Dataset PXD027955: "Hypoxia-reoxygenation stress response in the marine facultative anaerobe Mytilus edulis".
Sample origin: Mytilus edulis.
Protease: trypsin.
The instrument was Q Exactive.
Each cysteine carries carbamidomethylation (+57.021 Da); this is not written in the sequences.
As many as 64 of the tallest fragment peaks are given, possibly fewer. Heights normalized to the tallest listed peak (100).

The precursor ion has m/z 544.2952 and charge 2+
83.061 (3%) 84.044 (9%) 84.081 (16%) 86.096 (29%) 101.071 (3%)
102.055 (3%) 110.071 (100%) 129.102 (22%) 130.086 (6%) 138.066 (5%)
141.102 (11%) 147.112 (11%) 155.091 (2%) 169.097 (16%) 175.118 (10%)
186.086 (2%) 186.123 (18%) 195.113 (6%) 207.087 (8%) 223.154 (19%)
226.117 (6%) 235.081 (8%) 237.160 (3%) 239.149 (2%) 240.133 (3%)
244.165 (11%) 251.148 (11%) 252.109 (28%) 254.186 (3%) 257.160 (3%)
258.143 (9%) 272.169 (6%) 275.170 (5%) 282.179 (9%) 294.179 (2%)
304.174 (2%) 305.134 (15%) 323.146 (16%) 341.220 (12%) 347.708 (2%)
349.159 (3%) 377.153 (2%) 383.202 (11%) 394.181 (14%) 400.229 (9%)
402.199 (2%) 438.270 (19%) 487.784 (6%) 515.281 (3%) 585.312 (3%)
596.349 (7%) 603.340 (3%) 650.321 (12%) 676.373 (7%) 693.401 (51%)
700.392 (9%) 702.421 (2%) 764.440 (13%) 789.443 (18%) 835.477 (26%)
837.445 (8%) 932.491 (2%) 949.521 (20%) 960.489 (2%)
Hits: {"HNAAPPVPQR as its M+1 isotope": "high, 90%"}
Theoretical neutral mass: 1085.5730 Da
Share of listed intensity explained: 56%
Precursor neutral mass: 1086.576 Da (M+1 peak)
Residues whose order the peaks leave open: P6-V7, P8-Q9
Peak annotations: 84.044 = imm(Q-NH3) | 101.071 = imm(Q) | 110.071 = imm(H) | 141.102 = AP-CO internal | 169.097 = AP internal | 175.118 = y1 | 186.086 = NA internal | 195.113 = PP internal | 226.117 = PQ internal | 235.081 = b2-NH3 | 240.133 = AAP internal | 252.109 = b2 | 294.179 = PPV internal | 305.134 = b3-H2O | 323.146 = b3 | 377.153 = b4-NH3 | 383.202 = y3-NH3 | 394.181 = b4 | 400.229 = y3 | 596.349 = y5 | 676.373 = y6-NH3 | 693.401 = y6 | 764.440 = y7 | 835.477 = y8 | 932.491 = y9-NH3 | 949.521 = y9